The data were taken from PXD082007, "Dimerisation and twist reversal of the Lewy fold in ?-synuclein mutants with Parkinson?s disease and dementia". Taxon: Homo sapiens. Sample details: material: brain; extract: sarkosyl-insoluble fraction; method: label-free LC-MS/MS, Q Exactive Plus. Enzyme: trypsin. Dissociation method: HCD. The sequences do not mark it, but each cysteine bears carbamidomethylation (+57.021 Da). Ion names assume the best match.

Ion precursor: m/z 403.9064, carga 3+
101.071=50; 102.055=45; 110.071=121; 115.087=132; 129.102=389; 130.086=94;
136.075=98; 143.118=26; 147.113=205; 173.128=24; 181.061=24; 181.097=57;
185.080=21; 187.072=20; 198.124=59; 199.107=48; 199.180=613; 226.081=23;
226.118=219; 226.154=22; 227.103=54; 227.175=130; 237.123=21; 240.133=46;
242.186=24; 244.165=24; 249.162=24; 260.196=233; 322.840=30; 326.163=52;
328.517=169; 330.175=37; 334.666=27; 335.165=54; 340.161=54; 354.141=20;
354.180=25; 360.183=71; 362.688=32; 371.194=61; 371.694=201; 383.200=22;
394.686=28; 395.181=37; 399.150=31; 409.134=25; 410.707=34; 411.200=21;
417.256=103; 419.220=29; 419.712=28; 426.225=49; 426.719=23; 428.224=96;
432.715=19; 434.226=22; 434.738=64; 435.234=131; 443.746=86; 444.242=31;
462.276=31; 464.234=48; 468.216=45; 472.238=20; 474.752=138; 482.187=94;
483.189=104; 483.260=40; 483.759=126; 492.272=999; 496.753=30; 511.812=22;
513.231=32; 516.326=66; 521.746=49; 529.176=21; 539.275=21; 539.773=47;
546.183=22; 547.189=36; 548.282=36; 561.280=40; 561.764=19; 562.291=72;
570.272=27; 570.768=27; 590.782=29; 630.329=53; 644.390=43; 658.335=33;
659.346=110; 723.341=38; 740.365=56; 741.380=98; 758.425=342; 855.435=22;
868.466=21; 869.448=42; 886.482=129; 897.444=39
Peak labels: y1 +K = 147.11; y3 +NR = 417.26; y4 +V = 516.33; y6 +NQ = 758.43; y7 +Q = 886.48; y7^2 = 443.75; y8^2 +P = 492.27; y8^3 = 328.52; b2 +II = 227.18; y1-H2O = 129.10; y1-NH3 = 130.09; y7-NH3^2 = 435.23; y8-NH3^2 = 483.76; a2 = 199.18; internal-PQN = 340.16; internal-PQNQ = 468.22; immonium Q = 101.07
Best hit: IIPQNQVNRK
Confidence: 99%
Molecular formula: C52H92N18O15
Share of listed intensity explained: 48%
Cleavages seen: 6 of 9
Observed mass: 1208.697 Da